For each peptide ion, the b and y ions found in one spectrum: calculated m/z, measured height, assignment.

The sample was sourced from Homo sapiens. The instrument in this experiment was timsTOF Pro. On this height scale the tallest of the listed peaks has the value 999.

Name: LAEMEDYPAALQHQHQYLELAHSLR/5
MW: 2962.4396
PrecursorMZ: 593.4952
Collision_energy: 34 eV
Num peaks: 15
314.171 999 b3
375.235 659 y3
445.212 613 b4
583.331 923 y5
683.865 772 y11^2
689.281 636 b6
696.415 462 y6
735.340 68 b13^2
816.424 530 y13^2
825.458 288 y7
938.542 560 y8
1008.032 477 y17^2
1056.558 492 y18^2
1229.664 182 y10
1338.629 68 b23^2

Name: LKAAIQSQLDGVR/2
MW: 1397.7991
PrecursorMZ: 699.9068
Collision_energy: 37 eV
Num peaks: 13
313.223 672 b3
331.209 778 y3
384.261 483 b4
497.345 565 b5
559.320 999 y5
625.403 360 b6
687.378 934 y6
774.410 475 y7
902.469 966 y8
1015.553 401 y9
1068.605 369 b10
1086.590 426 y10
1157.627 516 y11

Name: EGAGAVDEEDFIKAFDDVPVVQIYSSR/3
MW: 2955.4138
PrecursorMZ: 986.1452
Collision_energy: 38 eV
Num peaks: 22
386.167 557 b5
512.246 432 y4
524.793 903 y9^2
625.330 759 y5
716.833 999 b14^2
729.305 874 b8
753.389 692 y6
847.881 951 b16^2
852.457 394 y7
862.454 759 y15^2
951.526 355 y8
954.929 567 b18^2
1003.455 759 b19^2
1048.579 672 y9
1050.044 96 y18^2
1052.989 596 b20^2
1102.523 519 b21^2
1147.647 327 y10
1236.600 980 y21^2
1262.674 826 y11
1286.134 720 y22^2
1377.701 403 y12

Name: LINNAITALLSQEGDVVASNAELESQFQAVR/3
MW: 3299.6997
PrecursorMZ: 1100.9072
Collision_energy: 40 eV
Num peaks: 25
274.187 514 y2
345.224 600 y3
455.261 133 b4
473.283 508 y4
526.298 358 b5
620.352 300 y5
639.382 629 b6
739.865 399 y13^2
740.430 260 b7
748.410 704 y6
811.467 329 b8
835.442 687 y7
924.551 999 b9
960.477 468 y18^2
964.485 370 y8
1024.998 762 y19^2
1037.635 410 b10
1077.569 549 y9
1124.667 289 b11
1132.543 803 y21^2
1245.627 341 y23^2
1277.648 306 y11
1478.723 52 y13
1549.760 277 y14
1553.817 225 b15

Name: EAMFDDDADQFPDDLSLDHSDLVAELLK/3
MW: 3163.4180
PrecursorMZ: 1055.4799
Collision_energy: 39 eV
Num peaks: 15
260.197 548 y2
594.223 178 b5
709.250 481 b6
720.391 659 y13^2
824.277 548 b7
891.960 333 y16^2
895.314 318 b8
940.486 392 y17^2
1014.020 444 y18^2
1078.050 792 y19^2
1124.631 81 y10
1135.563 296 y20^2
1138.399 185 b10
1171.082 999 y21^2
1343.622 400 y24^2

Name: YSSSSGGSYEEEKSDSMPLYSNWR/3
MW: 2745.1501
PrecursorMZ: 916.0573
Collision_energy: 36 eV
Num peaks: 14
338.135 616 b3
468.240 871 y7^2
475.241 755 y3
562.273 697 y4
626.242 674 b7
725.337 267 y5
906.349 999 b17^2
935.473 604 y7
935.917 929 y15^2
1117.987 732 y19^2
1161.503 569 y20^2
1205.019 604 y21^2
1286.526 267 b23^2
1292.051 929 y23^2

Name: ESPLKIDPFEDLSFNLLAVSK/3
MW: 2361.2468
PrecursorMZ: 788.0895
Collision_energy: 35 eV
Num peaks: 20
333.213 674 y3
404.250 712 y4
514.277 62 b9^2
517.334 456 y5
546.327 256 y10^2
578.798 562 b10^2
630.419 606 y6
636.311 618 b11^2
668.361 506 y12^2
744.461 400 y7
783.425 999 b7
790.422 425 y14^2
880.477 212 b8
891.530 587 y8
978.562 668 y9
1073.593 543 y19^2
1091.646 418 y10
1156.589 125 b10
1206.673 325 y11
1271.615 412 b11

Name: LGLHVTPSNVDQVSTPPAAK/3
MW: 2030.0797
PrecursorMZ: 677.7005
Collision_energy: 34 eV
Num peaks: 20
386.240 643 y4
421.256 342 b4
460.253 999 b9^2
483.293 489 y5
507.267 629 y10^2
509.788 685 b10^2
520.324 531 b5
567.301 461 b11^2
584.340 636 y6
621.372 615 b6
631.330 657 b12^2
671.372 433 y7
680.865 734 b13^2
705.865 643 y14^2
770.441 587 y8
805.457 321 b8
898.499 370 y9
919.500 852 b9
1013.526 182 y10
1133.595 349 b11

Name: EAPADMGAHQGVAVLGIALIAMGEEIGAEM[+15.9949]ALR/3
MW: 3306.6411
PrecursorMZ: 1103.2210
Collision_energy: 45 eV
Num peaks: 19
506.276 553 y4
635.318 280 y5
667.812 583 b14^2
706.355 500 y6
763.377 848 y7
809.406 613 b17^2
844.925 500 b18^2
845.929 810 y16^2
876.461 613 y8
901.467 628 b19^2
902.471 379 y17^2
958.009 734 b20^2
993.527 590 b21^2
1008.420 515 b10
1134.546 575 y10
1191.567 144 y11
1273.143 590 b26^2
1322.608 416 y12
1475.211 999 b30^2

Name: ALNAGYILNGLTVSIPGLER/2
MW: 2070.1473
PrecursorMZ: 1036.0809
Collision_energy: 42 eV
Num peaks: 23
299.171 258 b3
304.162 233 y2
370.208 345 b4
427.230 287 b5
474.267 164 y4
571.320 999 y5
590.293 229 b6
684.404 280 y6
703.377 454 b7
771.436 352 y7
816.461 214 b8
870.504 396 y8
930.504 171 b9
971.552 153 y9
987.526 214 b10
1100.610 323 b11
1141.658 160 y11
1201.658 134 b12
1255.700 323 y12
1300.726 131 b13
1368.785 276 y13
1387.758 73 b14
1500.842 145 b15

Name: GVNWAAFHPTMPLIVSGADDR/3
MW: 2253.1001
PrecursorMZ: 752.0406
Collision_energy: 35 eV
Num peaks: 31
271.140 388 b3
290.146 350 y2
360.170 388 y7^2
476.210 253 y4
490.741 403 b9^2
521.780 854 y10^2
528.257 406 b5
533.231 425 y5
587.300 529 y11^2
599.294 265 b6
620.263 999 y6
655.311 298 b12^2
711.853 496 b13^2
719.332 865 y7
754.880 500 y14^2
768.395 656 b14^2
817.929 324 b15^2
832.416 410 y8
863.933 425 y16^2
883.421 369 b8
899.451 339 y17^2
945.500 183 y9
980.474 171 b9
992.491 589 y18^2
1042.553 45 y10
1049.512 298 y19^2
1212.562 227 b11
1309.615 246 b12
1371.694 216 y13
1422.699 320 b13
1535.783 265 b14

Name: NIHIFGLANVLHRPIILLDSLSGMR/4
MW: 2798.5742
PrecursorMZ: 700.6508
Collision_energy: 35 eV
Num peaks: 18
365.193 614 b3
450.213 535 y4
478.277 614 b4
563.297 549 y5
625.346 235 b5
650.329 999 y6
682.367 471 b6
735.927 699 y13^2
765.356 692 y7
795.451 335 b7
804.456 985 y14^2
860.998 714 y15^2
866.488 785 b8
878.440 71 y8
905.036 578 b16^2
967.554 614 y17^2
991.524 414 y9
1314.745 342 y12

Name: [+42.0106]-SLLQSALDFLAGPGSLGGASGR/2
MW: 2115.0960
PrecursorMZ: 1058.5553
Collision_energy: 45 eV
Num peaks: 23
319.172 361 y3
356.218 949 b3
447.231 666 y5
484.277 652 b4
504.252 411 y6
571.309 545 b5
617.337 999 y7
642.346 326 b6
704.369 205 y8
755.430 397 b7
761.390 460 y9
858.443 716 y10
870.457 723 b8
915.464 652 y11
986.501 347 y12
1017.525 376 b9
1099.585 701 y13
1130.609 503 b10
1246.654 545 y14
1258.668 439 b12
1361.681 163 y15
1474.765 142 y16
1632.834 333 y18

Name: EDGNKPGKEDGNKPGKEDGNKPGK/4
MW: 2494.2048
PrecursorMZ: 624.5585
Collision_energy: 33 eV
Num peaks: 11
301.187 863 y3
422.712 711 y8^2
641.289 591 b6
698.310 344 b7
713.376 815 y14^2
715.373 480 y7
762.358 679 b15^2
770.889 999 y15^2
826.405 320 b8
976.495 431 y19^2
1029.532 376 y10